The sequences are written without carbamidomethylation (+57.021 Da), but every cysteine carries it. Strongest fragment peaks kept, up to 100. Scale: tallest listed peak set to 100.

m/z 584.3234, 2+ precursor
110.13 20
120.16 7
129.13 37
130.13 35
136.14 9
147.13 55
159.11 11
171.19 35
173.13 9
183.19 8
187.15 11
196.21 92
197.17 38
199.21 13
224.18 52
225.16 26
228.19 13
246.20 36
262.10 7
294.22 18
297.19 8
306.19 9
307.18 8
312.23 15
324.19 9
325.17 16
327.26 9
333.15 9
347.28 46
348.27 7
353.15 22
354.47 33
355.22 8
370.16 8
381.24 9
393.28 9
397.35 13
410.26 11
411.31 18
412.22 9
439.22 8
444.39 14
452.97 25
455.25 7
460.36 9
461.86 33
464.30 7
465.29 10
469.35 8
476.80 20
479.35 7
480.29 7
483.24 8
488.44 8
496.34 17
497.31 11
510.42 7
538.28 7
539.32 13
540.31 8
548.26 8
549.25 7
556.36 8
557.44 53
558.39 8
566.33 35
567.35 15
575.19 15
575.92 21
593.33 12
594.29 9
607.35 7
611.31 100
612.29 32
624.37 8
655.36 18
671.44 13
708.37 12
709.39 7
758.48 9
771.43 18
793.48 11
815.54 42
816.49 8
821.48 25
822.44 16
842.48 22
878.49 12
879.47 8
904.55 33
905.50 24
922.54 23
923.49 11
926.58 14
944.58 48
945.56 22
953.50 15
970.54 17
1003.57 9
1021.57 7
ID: QLE(-h2o)GSNPLTVK (65%)
Precursor neutral mass: 1166.632 Da
Ions assigned: 611.31 = b6; 147.13 = y1; 557.44 = y5; 224.18 = b2-H2O; 347.28 = y3; 815.54 = y8; 129.13 = y1-H2O; 246.20 = y2; 612.29 = b6 M+1; 821.48 = b8; 922.54 = b9; 353.15 = b3; 822.44 = b8 M+1; 325.17 = a3; 926.58 = y9; 671.44 = y6; 228.19 = y2-H2O; 708.37 = b7; 593.33 = b6-H2O; 923.49 = b9 M+1; 410.26 = b4; 1003.57 = b10-H2O; 758.48 = y7; 460.36 = y4; 393.28 = b4-NH3; 558.39 = y5 M+1; 816.49 = y8 M+1; 480.29 = b5-NH3; 709.39 = b7 M+1; 479.35 = b5-H2O

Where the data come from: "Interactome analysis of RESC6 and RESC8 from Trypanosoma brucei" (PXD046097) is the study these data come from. The sample comes from Trypanosoma brucei. Recorded for this sample: strain: procyclic form 29-13; material: mitochondrial extract; extract: streptavidin pulldown of biotinylated proteins; genotype: RESC6-TurboID, RESC14 RNAi. Enzyme: trypsin. Instrument and fragmentation method: Orbitrap Fusion Lumos, HCD. Low-resolution MS/MS; allow 0.5 m/z on fragment masses.